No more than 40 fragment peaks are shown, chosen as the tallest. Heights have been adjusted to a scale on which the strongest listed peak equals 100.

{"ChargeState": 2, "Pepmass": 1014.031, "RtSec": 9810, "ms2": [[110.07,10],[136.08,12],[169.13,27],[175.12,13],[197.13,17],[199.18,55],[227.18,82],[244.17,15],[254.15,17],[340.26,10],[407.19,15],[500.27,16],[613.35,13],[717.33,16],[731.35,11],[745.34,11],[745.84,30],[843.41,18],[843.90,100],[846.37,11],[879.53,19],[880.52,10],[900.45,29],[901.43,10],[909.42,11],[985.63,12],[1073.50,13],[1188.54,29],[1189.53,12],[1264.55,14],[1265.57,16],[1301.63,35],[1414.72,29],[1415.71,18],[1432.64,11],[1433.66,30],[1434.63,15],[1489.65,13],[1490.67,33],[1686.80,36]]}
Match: LLGDTIIIDNLDAANHYR, 70%; alternatively LLGDTIILDNLDAANHYR, 30%
I/L variants: identical fragment masses.
Assignments for the leading candidate:
110.07: Imm-H
136.08: Imm-Y
175.12: y1
199.18: a2
227.18: b2
340.26: int(III)
500.27: b5
613.35: b6
731.35: y6
846.37: y7
1073.50: y9
1188.54: y10
1301.63: y11
1414.72: y12

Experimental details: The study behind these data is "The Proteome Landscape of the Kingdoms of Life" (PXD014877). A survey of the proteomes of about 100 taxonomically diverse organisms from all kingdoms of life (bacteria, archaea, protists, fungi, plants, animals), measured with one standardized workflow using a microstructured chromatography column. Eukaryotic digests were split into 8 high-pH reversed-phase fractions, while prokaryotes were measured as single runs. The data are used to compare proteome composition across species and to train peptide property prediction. Recorded for this sample: organism: Gallus gallus; fraction: high-pH fraction 7. Proteolysis: trypsin. For these measurements the instrument was Q Exactive and fragmentation was done by HCD.